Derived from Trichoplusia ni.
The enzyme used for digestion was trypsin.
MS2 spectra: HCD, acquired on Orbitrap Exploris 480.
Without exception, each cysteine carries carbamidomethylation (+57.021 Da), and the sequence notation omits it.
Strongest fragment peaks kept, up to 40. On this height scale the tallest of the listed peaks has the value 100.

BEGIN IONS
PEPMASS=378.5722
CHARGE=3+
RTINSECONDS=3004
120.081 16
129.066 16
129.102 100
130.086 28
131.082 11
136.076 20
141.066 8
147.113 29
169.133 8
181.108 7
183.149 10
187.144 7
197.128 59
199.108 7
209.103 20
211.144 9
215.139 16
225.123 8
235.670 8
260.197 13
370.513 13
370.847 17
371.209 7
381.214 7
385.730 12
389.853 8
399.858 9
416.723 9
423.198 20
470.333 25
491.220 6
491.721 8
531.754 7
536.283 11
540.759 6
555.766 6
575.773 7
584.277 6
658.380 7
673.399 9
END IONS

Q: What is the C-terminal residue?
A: K = lysine.

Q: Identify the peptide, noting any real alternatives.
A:
* HAVDLKPILK - 99%

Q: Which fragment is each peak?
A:
  129.10 y1-18
  130.09 y1-17
  147.11 y1
  181.11 a2
  187.14 y3^2
  209.10 b2
  235.67 y4^2
  260.20 y2
  381.21 b7^2
  423.20 b4
  470.33 y4
  536.28 b5

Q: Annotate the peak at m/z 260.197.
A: The signal at m/z 260.197 is annotated y2: the last 2 residues (LK), charge 1+.

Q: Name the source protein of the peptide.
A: Fatty-acid amide hydrolase 2-B (LOC113492604, A0A7E5VCC2), residues 279 to 288.